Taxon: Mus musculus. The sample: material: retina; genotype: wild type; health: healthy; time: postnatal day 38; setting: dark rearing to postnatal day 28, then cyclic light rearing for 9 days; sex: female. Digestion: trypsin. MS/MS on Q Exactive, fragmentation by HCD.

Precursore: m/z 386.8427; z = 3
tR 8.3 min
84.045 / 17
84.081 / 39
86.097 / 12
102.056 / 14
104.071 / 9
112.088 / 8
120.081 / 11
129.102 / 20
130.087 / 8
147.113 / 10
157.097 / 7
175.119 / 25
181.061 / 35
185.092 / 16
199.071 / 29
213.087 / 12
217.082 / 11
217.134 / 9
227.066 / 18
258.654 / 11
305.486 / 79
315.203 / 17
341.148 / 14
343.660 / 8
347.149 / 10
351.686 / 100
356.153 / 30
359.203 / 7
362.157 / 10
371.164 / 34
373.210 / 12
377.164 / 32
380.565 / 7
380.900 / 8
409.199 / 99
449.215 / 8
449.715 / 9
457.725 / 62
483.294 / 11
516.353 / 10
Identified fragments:
  175.119 y1
  258.654 y4++
  351.686 y6++
  409.199 y7++
  457.725 y8++
  305.486 y8+++
  449.215 y8-NH3++
  227.066 b2-H2O
  102.056 a1
  217.082 a2
  84.045 Imm-E-H2O
  112.088 Imm-R-NH3
  449.715 y8-NH3++ isotope
Peptide: EDPDGENARR
Assignment confidence: high, 99%
Competing matches: -
Chemical formula: C44H71N17O20
Calculated monoisotopic mass: 1157.5061 Da
Error: +0.1 ppm
Organism: Mus musculus
Measured neutral mass: 1157.506 Da